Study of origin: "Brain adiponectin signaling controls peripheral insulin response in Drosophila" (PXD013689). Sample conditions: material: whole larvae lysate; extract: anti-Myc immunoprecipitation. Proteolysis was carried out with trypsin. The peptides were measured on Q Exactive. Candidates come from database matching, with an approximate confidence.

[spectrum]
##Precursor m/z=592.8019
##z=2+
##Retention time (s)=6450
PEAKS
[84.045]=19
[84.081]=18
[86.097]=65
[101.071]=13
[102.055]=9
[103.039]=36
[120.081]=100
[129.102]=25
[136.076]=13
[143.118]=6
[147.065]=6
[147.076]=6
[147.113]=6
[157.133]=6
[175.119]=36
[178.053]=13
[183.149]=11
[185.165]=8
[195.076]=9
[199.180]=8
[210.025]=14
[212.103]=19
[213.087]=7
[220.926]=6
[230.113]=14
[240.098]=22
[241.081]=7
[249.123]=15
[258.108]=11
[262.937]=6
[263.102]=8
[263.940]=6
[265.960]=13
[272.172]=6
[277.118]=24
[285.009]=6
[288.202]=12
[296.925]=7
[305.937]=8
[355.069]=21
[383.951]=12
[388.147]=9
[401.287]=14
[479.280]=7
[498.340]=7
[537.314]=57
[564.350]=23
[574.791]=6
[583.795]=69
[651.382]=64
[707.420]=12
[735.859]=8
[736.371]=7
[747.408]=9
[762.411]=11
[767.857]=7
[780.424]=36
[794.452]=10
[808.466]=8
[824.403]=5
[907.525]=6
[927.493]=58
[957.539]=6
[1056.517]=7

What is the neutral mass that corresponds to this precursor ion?
By the relation M = (m/z − 1.00728) × 2, M is 1183.589 Da.

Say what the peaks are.
175.12 → y1 +R
288.20 → y2 +I
401.29 → y3 +L
564.35 → y4 +Y
651.38 → y5 +S
780.42 → y6 +E
927.49 → y7 +F
258.11 → b2 +QE
762.41 → y6-H2O
240.10 → b2-H2O
241.08 → b2-NH3
388.15 → b3-NH3
101.07 → a1
230.11 → a2
583.80 → p-H2O++
249.12 → internal EF-CO
277.12 → internal EF
84.05 → immonium E-H2O
86.10 → immonium L/I
102.06 → immonium E
120.08 → immonium F
136.08 → immonium Y

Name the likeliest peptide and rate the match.
QEFESYLIR
Assignment confidence: firm

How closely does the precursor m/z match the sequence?
The theoretical m/z is 592.8009, which gives an error of +1.6 ppm.

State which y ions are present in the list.
y1, y2, y3, y4, y5, y6 and y7.